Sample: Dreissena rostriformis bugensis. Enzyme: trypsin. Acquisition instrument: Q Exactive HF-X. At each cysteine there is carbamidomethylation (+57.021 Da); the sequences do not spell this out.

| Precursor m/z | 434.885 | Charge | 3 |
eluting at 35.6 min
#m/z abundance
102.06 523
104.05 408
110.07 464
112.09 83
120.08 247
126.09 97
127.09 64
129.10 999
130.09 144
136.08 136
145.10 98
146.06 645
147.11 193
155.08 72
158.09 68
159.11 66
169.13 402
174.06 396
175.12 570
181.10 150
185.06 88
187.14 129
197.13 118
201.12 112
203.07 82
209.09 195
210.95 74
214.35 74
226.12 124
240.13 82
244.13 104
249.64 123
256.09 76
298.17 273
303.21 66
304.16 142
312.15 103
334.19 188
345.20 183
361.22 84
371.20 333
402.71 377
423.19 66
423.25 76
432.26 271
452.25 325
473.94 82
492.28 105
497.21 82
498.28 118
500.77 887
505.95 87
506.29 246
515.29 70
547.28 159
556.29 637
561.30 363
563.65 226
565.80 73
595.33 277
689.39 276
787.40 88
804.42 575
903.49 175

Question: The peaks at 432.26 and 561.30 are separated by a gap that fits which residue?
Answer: They sit 129.04 apart, and that matches glutamate (E) (residue mass 129.04).

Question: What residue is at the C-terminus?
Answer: It is arginine (R).

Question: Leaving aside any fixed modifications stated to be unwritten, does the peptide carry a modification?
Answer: Yes, the following: acetylation on the N-terminus.

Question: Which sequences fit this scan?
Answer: [+42.0106]-MEPVDKEKER, probability 99%

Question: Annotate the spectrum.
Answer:
* 102.06 = immonium E
* 104.05 = immonium M
* 112.09 = immonium R-NH3
* 146.06 = a1
* 158.09 = y1-NH3
* 169.13 = int(PV-CO)
* 174.06 = b1
* 175.12 = y1
* 197.13 = int(PV)
* 244.13 = int(DK)
* 304.16 = y2
* 312.15 = int(PVD)
* 334.19 = y8+++
* 345.20 = y5++
* 402.71 = y6++
* 432.26 = y3
* 452.25 = y7++
* 500.77 = y8++
* 556.29 = y9-H2O++
* 561.30 = y4
* 689.39 = y5
* 787.40 = y6-NH3
* 804.42 = y6
* 903.49 = y7